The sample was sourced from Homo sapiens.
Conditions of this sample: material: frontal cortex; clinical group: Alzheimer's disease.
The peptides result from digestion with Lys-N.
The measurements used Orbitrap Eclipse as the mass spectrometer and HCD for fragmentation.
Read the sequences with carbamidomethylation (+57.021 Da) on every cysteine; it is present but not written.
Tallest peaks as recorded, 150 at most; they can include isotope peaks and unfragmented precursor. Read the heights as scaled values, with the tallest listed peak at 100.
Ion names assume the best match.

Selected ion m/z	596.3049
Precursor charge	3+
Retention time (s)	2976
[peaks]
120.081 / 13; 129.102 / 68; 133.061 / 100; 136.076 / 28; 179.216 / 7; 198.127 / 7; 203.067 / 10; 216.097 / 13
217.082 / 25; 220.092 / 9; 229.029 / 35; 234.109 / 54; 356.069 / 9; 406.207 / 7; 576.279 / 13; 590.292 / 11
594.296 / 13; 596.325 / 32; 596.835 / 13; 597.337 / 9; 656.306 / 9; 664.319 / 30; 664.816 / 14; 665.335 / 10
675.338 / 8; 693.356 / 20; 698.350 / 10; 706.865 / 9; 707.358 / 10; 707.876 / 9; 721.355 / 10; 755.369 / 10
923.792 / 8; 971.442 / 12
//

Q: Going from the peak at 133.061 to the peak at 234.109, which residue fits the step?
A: Measured gap 101.048 versus residue mass 101.048: a match to threonine (T).

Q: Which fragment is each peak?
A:
133.061,y1+
234.109,y2+
406.207,b3+
594.296,b5+
693.356,b6+
971.442,b8+
664.319,b11++
216.097,y2-H2O+
217.082,y2-NH3+
576.279,b5-H2O+
675.338,b6-H2O+
590.292,precursor-H2O+++
136.076,Imm-Y
664.816,b11++ isotope

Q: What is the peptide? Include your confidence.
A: KNYTSVYDKNNLLTN
P(correct): 99%

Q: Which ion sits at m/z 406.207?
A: m/z 406.207 is due to b3+, that is, the first 3 residues (KNY), charge 1+.

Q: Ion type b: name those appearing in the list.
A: b3, b5, b6, b8 and b11.

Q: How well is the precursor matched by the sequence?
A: Error +1.8 ppm vs. calculated m/z 596.3039.